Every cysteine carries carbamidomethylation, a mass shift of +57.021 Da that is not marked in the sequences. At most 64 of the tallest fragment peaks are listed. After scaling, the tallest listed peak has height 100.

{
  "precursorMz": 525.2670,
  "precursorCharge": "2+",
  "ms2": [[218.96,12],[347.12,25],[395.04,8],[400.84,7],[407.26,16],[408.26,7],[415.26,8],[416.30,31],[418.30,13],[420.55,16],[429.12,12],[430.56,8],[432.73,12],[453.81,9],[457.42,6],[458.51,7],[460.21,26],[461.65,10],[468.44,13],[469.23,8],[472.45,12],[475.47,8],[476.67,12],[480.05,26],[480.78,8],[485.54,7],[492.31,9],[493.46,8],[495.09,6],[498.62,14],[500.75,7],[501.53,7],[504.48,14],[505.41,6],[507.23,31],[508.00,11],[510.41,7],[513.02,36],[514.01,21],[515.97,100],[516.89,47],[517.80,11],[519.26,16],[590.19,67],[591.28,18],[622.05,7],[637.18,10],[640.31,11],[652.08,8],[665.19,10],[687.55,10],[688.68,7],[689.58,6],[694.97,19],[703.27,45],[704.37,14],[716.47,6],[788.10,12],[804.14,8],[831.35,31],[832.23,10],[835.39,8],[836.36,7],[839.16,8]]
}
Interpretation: AFQIGDGDVK
Confidence in the match: 99%
Alternative assignments: none found
PTMs: none; Calculated mass: 1048.5189 Da; Mass error: +0.5 ppm; Matched intensity: 40%; Protein match: Germin-like protein (KP509_20G043300, A0A8T2SER7); Measured neutral mass: 1048.519 Da; Order not fixed by the main ion series: A1-F2, G5-D6, G7-D8, V9-K10
Fragment assignments:
418.30: y4
590.19: y6
703.27: y7
831.35: y8
416.30: y8^2+
218.96: b2
347.12: b3
460.21: b4
804.14: b8
515.97: precursor-H2O^2+
591.28: y6 M+1
704.37: y7 M+1
832.23: y8 M+1

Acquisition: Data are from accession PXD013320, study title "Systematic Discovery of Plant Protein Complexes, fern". Species sampled: Ceratopteris richardii. Experimental condition: run type: fraction series; material: frond extract; extract: native extract, size exclusion chromatography. Cleaved with trypsin. Analysis was carried out on Orbitrap Fusion. MS2 resolution: low (0.5 m/z tolerance).